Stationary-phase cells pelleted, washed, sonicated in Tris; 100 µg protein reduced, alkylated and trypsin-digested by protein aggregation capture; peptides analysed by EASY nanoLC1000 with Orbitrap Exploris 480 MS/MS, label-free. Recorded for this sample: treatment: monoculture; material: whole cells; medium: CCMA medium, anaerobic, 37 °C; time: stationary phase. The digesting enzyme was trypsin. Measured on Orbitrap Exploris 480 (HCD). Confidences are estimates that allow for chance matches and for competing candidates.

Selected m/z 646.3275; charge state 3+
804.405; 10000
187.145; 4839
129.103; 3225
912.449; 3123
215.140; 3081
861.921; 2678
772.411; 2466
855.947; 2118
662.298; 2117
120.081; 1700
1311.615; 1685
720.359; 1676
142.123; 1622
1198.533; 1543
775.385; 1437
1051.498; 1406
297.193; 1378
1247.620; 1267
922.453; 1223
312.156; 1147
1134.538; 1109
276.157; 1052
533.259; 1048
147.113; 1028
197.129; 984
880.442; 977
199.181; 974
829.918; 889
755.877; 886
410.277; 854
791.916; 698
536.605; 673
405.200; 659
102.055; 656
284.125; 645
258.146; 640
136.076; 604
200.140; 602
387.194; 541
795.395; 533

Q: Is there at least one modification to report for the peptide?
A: Yes (oxidation on M8).

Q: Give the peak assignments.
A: y1 +K at 147.113, y2 +E at 276.157, y3 +E at 405.200, y4 +Q at 533.259, y5 +E at 662.298, y6 +I at 775.385, y7 +F at 922.453, y8 +E at 1051.498, y9 +M[Oxidation] at 1198.533, y10 +L at 1311.615, y11++ +K at 720.359, y12++ +A at 755.877, y13++ +P at 804.405, y13+++ at 536.605, y14++ +D at 861.921, y15++ +T at 912.449, b2 +IT at 215.140, y1-H2O at 129.103, y2-H2O at 258.146, y9-CH4SO at 1134.538, y10-CH4SO at 1247.620, y13-CH4SO++ at 772.411, y13-H2O++ at 795.395, y14-CH4SO++ at 829.918, y15-CH4SO++ at 880.442, b2-H2O at 197.129, b3-H2O at 312.156, a2 at 187.145, internal AK at 200.140, internal DPA at 284.125, internal PAK at 297.193, internal PAKL at 410.277, immonium E at 102.055, immonium F at 120.081

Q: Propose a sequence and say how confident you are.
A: ITDPAKLM[Oxidation]EFIEQEEK 99%